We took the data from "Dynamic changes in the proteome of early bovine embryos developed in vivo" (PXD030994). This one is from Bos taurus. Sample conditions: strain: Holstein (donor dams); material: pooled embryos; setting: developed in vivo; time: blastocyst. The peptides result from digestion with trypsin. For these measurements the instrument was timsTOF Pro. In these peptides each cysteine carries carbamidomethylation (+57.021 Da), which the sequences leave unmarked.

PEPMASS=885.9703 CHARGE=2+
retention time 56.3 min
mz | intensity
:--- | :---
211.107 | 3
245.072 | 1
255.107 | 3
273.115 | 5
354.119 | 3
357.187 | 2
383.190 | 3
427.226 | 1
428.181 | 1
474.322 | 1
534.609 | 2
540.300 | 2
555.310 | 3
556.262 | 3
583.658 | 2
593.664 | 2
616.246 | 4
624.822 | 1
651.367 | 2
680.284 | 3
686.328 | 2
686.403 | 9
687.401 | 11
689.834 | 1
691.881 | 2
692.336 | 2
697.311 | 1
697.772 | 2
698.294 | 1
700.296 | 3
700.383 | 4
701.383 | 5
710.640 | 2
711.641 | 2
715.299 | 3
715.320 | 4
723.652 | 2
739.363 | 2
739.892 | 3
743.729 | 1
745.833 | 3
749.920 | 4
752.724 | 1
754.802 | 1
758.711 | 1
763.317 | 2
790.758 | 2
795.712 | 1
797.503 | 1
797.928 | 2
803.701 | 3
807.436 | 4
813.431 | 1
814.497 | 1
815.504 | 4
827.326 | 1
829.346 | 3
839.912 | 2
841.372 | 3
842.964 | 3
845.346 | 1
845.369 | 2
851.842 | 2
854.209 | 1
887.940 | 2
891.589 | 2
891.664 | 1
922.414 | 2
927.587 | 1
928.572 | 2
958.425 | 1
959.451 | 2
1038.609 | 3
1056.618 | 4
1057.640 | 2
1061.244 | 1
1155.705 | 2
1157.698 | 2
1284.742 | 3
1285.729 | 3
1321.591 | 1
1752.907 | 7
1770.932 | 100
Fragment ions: 255.107 = b3-H2O+, 273.115 = b3+, 474.322 = y4+, 616.246 = b6+, 686.403 = y6+, 691.881 = y12-NH3++, 697.311 = b7-H2O+, 698.294 = b7-NH3+, 700.383 = y12++, 715.320 = b7+, 749.920 = y13++, 797.928 = y14-H2O++, 814.497 = y7+, 827.326 = b8-NH3+, 927.587 = y8+, 1038.609 = y9-H2O+, 1056.618 = y9+, 1155.705 = y10+, 1284.742 = y11+, 1770.932 = p+
Proposed peptide: SANVDEVELKPDTLIK - 99%
Modified residues: none; Molecular formula: C77H131N19O28; Monoisotopic mass: 1769.9411 Da; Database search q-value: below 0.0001; Protein: Cullin-1 (LOC112446327, A0AAA9TP30); Protein positions: 646-661; Order taken from the database: S1-N3, P11-D12, T13-K16